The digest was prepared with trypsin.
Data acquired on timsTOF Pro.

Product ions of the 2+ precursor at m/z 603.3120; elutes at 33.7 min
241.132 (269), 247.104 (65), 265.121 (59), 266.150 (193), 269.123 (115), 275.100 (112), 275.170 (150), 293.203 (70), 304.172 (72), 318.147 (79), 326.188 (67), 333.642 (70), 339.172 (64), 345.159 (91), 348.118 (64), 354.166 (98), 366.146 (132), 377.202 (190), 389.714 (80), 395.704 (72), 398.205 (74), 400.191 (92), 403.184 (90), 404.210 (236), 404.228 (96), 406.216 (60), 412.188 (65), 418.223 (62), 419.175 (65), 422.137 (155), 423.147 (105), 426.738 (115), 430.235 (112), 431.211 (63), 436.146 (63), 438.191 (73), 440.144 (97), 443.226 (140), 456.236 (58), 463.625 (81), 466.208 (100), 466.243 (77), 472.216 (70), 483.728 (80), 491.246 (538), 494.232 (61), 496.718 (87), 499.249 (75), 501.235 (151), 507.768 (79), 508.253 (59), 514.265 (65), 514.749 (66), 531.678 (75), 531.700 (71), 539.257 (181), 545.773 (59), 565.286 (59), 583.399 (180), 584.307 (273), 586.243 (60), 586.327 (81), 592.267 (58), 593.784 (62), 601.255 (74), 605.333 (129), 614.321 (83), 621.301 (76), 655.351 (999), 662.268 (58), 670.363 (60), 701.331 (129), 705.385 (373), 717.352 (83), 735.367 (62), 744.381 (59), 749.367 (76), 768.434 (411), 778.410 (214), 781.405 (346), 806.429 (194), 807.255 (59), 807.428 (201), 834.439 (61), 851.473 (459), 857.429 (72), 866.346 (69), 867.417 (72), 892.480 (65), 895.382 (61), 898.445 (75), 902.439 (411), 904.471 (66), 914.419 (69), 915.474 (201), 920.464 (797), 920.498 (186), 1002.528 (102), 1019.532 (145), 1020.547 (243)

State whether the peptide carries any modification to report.
No, nothing to report.

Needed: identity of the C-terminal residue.
Lysine, written K.

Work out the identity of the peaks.
y3 at 275.170 | y4 at 404.210 | y5 at 491.246 | y7 at 705.385 | y8 at 806.429 | y9 at 920.464 | y10 at 1019.532 | b3 at 400.191 | y6-H2O at 586.327 | y10-NH3 at 1002.528 | b8-NH3 at 914.419 | internal TLSE at 431.211 | y8 13C at 807.428

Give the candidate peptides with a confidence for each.
* WVNTTLSEAGK (99%)

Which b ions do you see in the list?
b3.

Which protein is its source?
Plastin-3 (A0A8C7M399, Oncorhynchus mykiss), residues 521 to 531; it is shared, with other genes numbering 13.

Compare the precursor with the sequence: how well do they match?
The error is +0.5 ppm relative to the theoretical m/z of 603.3117.

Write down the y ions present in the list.
y3, y4, y5, y7, y8, y9 and y10.